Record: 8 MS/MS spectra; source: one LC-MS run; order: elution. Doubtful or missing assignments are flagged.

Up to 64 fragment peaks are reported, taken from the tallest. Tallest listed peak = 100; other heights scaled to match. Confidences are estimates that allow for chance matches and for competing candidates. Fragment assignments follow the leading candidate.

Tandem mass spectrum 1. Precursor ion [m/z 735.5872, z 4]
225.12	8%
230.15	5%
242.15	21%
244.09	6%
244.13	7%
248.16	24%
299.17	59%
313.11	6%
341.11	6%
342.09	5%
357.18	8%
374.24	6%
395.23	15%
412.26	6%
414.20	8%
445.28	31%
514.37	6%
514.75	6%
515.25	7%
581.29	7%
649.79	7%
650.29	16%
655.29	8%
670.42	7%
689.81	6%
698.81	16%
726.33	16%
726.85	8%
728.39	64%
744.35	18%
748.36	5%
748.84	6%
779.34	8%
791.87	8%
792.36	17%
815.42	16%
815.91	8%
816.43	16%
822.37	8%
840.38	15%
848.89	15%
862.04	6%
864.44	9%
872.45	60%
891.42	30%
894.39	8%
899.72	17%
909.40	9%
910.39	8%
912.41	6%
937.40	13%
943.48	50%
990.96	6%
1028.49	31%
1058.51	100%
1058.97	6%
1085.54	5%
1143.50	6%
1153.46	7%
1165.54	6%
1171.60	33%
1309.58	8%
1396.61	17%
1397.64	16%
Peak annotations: 248.16 = y2+, 395.23 = y3+, 581.29 = y5+, 744.35 = y6+, 891.42 = y7+, 1028.49 = y8+, 514.75 = y8++, 1165.54 = y9+, 1309.58 = y11+, 655.29 = y11++, 1396.61 = y12+, 698.81 = y12++, 748.36 = y13++, 791.87 = y14++, 848.89 = y15++, 990.96 = y18++, 899.72 = y24+++, 242.15 = b2+, 357.18 = b3+, 230.15 = y2-H2O+, 689.81 = y12-H2O++, 840.38 = y15-NH3++, 225.12 = b2-NH3+, 515.25 = y8++ isotope, 792.36 = y14++ isotope
Call: LQDNEDDKGNINSVSSGHHFYGEFTK at M+1, very likely, 95%
Calculated monoisotopic mass: 2937.3165 Da
Explained intensity: 33%
Bonds covered: 15 of 25
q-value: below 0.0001
Precursor neutral mass: 2938.320 Da (M+1 peak)

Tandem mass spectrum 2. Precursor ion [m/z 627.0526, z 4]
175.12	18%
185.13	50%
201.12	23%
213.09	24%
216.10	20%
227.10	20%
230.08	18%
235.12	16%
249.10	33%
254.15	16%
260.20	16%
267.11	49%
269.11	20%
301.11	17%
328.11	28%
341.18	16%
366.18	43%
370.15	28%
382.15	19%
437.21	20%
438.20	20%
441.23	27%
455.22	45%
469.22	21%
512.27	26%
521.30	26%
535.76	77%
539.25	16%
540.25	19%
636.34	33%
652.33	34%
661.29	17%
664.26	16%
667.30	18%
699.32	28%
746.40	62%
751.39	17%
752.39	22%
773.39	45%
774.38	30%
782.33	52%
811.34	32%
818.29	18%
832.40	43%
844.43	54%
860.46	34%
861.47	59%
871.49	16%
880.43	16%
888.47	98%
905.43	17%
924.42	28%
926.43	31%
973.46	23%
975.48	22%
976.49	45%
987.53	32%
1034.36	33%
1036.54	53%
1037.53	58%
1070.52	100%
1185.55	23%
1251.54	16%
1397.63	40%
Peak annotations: 260.20 = y2+, 521.30 = y4+, 773.39 = y6+, 844.43 = y7+, 1070.52 = y9+, 535.76 = y9++, 1185.55 = y10+, 1397.63 = y12+, 699.32 = y12++, 926.43 = y16++, 185.13 = b2+, 976.49 = b9-NH3+, 328.11 = internal PDD, 341.18 = internal PDK, 370.15 = internal TMH, 455.22 = internal PDKN, 469.22 = internal VTMH, 664.26 = internal PEAHDN, 667.30 = internal PDKNPD
Call: LAVTMHPDKNPDDPEAHDNFLK at M+1, near certain, 98%
Calculated monoisotopic mass: 2503.1802 Da
Explained intensity: 35%
Bonds covered: 9 of 21
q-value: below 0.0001
Precursor neutral mass: 2504.181 Da (M+1 peak)

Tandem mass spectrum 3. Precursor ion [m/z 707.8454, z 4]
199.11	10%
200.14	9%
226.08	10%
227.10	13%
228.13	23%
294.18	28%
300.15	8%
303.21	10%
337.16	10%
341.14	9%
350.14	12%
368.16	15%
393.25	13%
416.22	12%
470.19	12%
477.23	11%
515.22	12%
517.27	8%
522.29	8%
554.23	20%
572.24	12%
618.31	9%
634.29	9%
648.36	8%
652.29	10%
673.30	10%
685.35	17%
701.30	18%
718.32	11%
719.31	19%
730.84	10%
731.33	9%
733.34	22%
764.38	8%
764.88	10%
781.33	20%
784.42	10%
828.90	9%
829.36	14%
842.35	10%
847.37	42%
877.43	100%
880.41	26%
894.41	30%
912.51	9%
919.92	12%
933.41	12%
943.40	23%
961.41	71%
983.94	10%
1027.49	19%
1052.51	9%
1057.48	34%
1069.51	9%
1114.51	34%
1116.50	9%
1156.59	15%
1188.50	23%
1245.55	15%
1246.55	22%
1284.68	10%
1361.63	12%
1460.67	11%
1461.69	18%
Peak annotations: 294.18 = y2+, 393.25 = y3+, 522.29 = y4+, 685.35 = y5+, 784.42 = y6+, 912.51 = y7+, 1156.59 = y9+, 1284.68 = y10+, 764.38 = y12++, 828.90 = y13++, 877.43 = y14++, 368.16 = b3+, 515.22 = b4+, 572.24 = b5+, 719.31 = b6+, 847.37 = b7+, 961.41 = b8+, 894.41 = b22+++, 350.14 = b3-H2O+, 554.23 = b5-H2O+, 701.30 = b6-H2O+, 829.36 = b7-H2O+, 943.40 = b8-H2O+, 1057.48 = b9-NH3+, 933.41 = a8+, 199.11 = internal PE-CO, 200.14 = internal NI-CO, 227.10 = internal PE, 228.13 = internal NI, 341.14 = internal PEN, 470.19 = internal PENE, 764.88 = y12++ isotope
Call: ETHFGFQNIPENEKEDKVYEVFK at M+1, near certain, 99%
Calculated monoisotopic mass: 2826.3501 Da
Explained intensity: 60%
Bonds covered: 18 of 22
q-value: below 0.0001
Precursor neutral mass: 2827.352 Da (M+1 peak)

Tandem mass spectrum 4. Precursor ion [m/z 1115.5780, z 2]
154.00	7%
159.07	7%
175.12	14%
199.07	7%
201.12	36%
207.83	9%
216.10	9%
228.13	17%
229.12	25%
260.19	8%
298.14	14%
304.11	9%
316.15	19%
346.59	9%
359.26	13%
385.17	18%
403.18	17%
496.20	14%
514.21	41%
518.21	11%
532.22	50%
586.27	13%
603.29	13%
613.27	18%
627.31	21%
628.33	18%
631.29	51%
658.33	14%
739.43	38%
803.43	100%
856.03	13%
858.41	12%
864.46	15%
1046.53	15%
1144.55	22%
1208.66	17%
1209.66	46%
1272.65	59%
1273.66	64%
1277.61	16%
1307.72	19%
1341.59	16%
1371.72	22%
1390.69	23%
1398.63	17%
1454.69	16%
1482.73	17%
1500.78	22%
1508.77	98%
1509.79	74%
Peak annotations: 260.19 = y2+, 359.26 = y3+, 803.43 = y7+, 1272.65 = y11+, 1371.72 = y12+, 229.12 = b2+, 316.15 = b3+, 403.18 = b4+, 532.22 = b5+, 631.29 = b6+, 858.41 = b8+, 739.43 = y7-CH4SO+, 1208.66 = y11-CH4SO+, 1307.72 = y12-CH4SO+, 298.14 = b3-H2O+, 385.17 = b4-H2O+, 514.21 = b5-H2O+, 613.27 = b6-H2O+, 201.12 = a2+, 603.29 = a6+, 228.13 = internal VQ, 304.11 = internal SSE, 1209.66 = y11-CH4SO+ isotope, 1273.66 = y11+ isotope
Call: DLSSEVVQVNLNQPM[Oxidation]AEVLK at M+1, near certain, 98%
Calculated monoisotopic mass: 2228.1358 Da
Explained intensity: 58%
Bonds covered: 10 of 19
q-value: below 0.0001
Precursor neutral mass: 2229.141 Da (M+1 peak)

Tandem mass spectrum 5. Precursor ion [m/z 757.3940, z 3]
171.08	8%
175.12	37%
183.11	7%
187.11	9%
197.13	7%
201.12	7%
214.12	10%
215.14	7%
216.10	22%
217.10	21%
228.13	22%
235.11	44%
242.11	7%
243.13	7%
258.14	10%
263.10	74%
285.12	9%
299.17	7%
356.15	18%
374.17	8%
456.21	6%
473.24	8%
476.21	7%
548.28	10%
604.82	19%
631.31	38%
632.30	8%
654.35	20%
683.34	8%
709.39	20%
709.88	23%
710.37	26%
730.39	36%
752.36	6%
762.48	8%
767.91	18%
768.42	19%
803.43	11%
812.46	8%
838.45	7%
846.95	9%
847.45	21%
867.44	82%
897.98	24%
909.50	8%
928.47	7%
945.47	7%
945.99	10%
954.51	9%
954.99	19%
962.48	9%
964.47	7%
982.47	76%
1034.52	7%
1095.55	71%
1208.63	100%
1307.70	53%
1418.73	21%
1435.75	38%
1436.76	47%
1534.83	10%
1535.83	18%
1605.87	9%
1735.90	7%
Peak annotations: -
Call: unidentified
Precursor neutral mass: 2269.160 Da

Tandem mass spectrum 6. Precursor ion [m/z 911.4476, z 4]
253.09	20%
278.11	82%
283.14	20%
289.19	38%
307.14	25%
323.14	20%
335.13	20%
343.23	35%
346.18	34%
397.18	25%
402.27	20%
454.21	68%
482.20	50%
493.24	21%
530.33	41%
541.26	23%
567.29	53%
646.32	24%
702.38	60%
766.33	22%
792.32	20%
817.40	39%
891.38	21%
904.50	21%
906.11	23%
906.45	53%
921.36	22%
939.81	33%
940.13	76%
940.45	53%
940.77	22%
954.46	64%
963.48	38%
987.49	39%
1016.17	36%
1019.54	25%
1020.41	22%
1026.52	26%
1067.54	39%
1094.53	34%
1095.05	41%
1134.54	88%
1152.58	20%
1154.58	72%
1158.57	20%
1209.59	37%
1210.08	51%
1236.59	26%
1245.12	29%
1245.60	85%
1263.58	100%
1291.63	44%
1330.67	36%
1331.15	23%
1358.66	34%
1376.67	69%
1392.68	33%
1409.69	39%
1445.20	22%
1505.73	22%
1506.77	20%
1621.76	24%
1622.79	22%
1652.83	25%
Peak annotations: 289.19 = y3+, 402.27 = y4+, 530.33 = y5+, 702.38 = y7+, 817.40 = y8+, 954.46 = y9+, 1067.54 = y10+, 1154.58 = y11+, 1291.63 = y12+, 646.32 = y12++, 1392.68 = y13+, 1652.83 = y15+, 1209.59 = y22++, 1245.12 = y23++, 1358.66 = y26++, 906.11 = y26+++, 939.81 = y27+++, 963.48 = y28+++, 1016.17 = y30+++, 278.11 = b3+, 482.20 = b5+, 1152.58 = b13+, 1236.59 = y23-NH3++, 1134.54 = b13-H2O+, 454.21 = a5+, 906.45 = precursor-H2O++++, 253.09 = internal DH
Call: GGYFGISAATGGLADDHDVLAFLTHSLHDGDQLAAK at M+2, near certain, 99%
Calculated monoisotopic mass: 3639.7594 Da
Explained intensity: 48%
Bonds covered: 19 of 35
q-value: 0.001
Precursor neutral mass: 3641.761 Da (M+2 peak)

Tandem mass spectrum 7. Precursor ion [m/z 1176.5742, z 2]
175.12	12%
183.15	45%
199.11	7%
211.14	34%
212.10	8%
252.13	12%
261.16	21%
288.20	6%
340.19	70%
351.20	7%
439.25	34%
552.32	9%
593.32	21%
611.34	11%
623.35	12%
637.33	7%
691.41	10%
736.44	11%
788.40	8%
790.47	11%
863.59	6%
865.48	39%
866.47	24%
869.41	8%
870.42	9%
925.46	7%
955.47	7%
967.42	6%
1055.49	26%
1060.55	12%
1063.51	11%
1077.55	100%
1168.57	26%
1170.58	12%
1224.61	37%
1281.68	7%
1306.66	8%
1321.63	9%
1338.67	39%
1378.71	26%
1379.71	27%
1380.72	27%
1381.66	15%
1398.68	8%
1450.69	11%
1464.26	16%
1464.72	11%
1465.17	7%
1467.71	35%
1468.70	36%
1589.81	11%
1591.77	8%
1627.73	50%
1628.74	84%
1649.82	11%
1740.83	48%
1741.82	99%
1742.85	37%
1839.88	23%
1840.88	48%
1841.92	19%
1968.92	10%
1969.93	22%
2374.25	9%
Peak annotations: 175.12 = y1+, 288.20 = y2+, 552.32 = y4+, 623.35 = y5+, 736.44 = y6+, 865.48 = y7+, 1077.55 = y9+, 1224.61 = y10+, 1468.70 = y12+, 1628.74 = y13+, 1741.82 = y14+, 1840.88 = y15+, 1969.93 = y16+, 611.34 = b6+, 1060.55 = y9-NH3+, 1321.63 = y11-H2O+, 1450.69 = y12-H2O+, 252.13 = b3-H2O+, 593.32 = b6-H2O+, 183.15 = internal PI-CO, 199.11 = internal TP, 211.14 = internal PI, 340.19 = internal PIE
Call: ATPIEVLC[Carbamidomethyl]EN[Deamidated]FPDELATYLR, long shot, 20%; else ATPIEVLC[Carbamidomethyl]ENFPDELATYLR at M+1, long shot, 10%
Precursor neutral mass: 2351.134 Da

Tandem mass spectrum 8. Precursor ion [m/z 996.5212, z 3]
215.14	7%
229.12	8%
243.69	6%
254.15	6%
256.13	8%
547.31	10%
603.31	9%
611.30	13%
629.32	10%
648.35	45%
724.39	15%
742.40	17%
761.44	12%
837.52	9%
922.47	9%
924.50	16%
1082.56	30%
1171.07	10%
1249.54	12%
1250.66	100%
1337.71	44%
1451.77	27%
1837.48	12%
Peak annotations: 547.31 = y5+, 648.35 = y6+, 761.44 = y7+, 924.50 = y8+, 1082.56 = y10+, 1250.66 = y12+, 1337.71 = y13+, 629.32 = b6+, 742.40 = b7+, 254.15 = b3-H2O+, 611.30 = b6-H2O+, 724.39 = b7-H2O+, 215.14 = internal IT, 229.12 = internal VE, 256.13 = internal SPA, 603.31 = internal PASAYI
Call: LGTVEEISTSVC[Carbamidomethyl]FLLSPASAYITGETIK at M+1, very likely, 90%
Calculated monoisotopic mass: 2985.5257 Da
Explained intensity: 80%
Bonds covered: 9 of 27
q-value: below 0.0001
Precursor neutral mass: 2986.542 Da (M+1 peak)

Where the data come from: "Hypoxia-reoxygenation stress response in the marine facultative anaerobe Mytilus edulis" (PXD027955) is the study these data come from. Sample source (organism): Mytilus edulis. Digestion enzyme: trypsin. The mass spectrometer was Q Exactive.